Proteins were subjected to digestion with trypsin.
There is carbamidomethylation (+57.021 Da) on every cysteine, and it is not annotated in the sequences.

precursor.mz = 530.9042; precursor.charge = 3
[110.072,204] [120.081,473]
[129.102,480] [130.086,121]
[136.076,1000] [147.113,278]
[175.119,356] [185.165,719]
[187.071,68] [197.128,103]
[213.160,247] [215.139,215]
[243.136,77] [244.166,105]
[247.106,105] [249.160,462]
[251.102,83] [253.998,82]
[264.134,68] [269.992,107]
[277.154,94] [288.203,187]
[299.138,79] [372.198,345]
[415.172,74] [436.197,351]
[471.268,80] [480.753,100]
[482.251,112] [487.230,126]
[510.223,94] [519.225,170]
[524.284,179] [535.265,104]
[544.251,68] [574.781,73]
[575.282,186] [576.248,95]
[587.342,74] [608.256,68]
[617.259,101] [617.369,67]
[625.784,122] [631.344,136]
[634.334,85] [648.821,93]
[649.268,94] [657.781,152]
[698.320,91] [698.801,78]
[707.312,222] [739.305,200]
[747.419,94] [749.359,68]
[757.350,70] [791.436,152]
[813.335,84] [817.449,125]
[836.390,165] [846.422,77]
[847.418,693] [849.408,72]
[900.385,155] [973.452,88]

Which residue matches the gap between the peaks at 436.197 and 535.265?
The residue mass of valine (V) is 99.068, which matches the gap of 99.068.

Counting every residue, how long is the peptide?
The peptide is 13 residues long.

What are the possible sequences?
1. IYYNHSDYVGGM(+15.99)R 0.99

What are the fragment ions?
110.072: immonium H
136.076: immonium Y
175.119: y1
249.160: a2
277.154: b2
372.198: y4-CH4SO
415.172: YNH internal
436.197: y4
471.268: y5-CH4SO
487.230: y9-CH4SO++
510.223: y9-H2O++
519.225: y9++
535.265: y5
544.251: y10-CH4SO++
576.248: y10++
625.784: y11-CH4SO++
634.334: y6-CH4SO
649.268: y11-NH3++
657.781: y11++
698.320: y6
707.312: y12-CH4SO++
739.305: y12++
749.359: y7-CH4SO
836.390: y8-CH4SO
900.385: y8
973.452: y9-CH4SO